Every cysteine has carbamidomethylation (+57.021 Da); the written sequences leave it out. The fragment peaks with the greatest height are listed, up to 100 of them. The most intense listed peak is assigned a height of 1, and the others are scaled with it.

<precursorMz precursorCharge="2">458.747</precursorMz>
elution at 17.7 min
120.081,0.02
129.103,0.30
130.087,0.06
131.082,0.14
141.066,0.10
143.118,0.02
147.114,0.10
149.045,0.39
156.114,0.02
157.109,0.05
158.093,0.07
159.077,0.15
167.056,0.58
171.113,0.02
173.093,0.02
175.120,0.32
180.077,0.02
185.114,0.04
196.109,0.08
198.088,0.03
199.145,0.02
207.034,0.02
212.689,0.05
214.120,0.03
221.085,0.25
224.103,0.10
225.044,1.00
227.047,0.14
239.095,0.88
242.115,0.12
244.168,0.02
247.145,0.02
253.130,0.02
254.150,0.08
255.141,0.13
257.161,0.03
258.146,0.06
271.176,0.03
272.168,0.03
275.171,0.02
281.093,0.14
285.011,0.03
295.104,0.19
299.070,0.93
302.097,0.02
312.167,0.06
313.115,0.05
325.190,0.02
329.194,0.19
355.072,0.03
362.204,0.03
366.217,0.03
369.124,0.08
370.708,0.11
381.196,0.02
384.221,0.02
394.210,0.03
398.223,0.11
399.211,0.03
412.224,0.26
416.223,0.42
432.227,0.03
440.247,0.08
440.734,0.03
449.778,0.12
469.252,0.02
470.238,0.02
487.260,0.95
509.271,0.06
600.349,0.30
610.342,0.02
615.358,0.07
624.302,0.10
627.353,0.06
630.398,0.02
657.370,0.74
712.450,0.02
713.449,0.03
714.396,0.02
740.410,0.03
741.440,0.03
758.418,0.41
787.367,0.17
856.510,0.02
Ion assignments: 175.120: y1 | 329.194: y3 | 416.223: y4 | 487.260: y5 | 600.349: y6 | 657.370: y7 | 758.418: y8 | 159.077: b2 | 157.109: y1-H2O | 158.093: y1-NH3 | 312.167: y3-NH3 | 469.252: y5-H2O | 470.238: y5-NH3 | 740.410: y8-H2O | 370.708: y8-H2O++ | 141.066: b2-H2O | 242.115: b3-H2O | 412.224: b5-H2O | 131.082: a2
Leading candidate: GTTGLASGPR, near certain, 99%
Mods: none; Molecular formula: C37H65N13O14; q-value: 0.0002; Organism: Brucella abortus; Neutral mass: 915.479 Da

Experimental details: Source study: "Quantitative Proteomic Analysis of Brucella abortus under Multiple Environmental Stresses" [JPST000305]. The specimen is from Brucella abortus. Sample details: strain: 104-M; material: cells. The protease here was trypsin. The instrument was Q Exactive.